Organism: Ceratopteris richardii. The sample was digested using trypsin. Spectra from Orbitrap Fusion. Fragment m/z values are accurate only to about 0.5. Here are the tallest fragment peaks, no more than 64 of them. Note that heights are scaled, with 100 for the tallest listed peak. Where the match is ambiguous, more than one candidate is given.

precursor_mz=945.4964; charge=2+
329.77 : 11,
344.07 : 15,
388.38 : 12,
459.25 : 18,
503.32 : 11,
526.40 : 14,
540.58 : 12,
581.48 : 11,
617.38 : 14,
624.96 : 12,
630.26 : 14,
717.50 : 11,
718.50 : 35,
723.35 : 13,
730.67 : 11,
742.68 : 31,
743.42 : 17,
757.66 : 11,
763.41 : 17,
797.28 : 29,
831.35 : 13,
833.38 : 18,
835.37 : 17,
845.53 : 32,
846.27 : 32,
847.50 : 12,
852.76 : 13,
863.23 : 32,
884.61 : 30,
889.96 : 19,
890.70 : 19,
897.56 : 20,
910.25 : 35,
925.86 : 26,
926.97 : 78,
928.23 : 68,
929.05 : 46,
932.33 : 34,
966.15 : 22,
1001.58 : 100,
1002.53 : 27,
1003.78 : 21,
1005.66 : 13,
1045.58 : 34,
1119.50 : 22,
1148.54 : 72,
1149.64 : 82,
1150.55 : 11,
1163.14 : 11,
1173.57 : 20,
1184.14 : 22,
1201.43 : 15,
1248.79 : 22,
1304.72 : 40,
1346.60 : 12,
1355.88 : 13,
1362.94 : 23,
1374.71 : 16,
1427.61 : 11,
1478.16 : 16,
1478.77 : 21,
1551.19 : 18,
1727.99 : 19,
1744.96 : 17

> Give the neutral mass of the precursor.
The calculation (m/z − 1.00728) × 2 returns 1888.978 Da.

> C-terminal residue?
Lysine (K).

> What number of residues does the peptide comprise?
A total of 17 residues.

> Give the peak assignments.
y_3: 388.38
y_6: 717.50
y_7: 845.53
y_9: 1001.58
y_10: 1148.54
y_12: 1362.94
y_14++: 797.28
y_16++: 910.25
b_7: 742.68
b_10: 1045.58
b_11: 1173.57
b_13-H2O: 1355.88
y_9 M+1: 1002.53

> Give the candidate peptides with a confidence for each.
#1 AIIDDDVFGVQTVEQIK | high

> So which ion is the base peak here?
m/z 1001.58 = y_9; the last 9 residues (GVQTVEQIK), charge 1+.

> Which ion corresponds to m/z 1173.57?
m/z 1173.57 = b_11; the first 11 residues (AIIDDDVFGVQ), charge 1+.

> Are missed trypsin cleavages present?
It has none.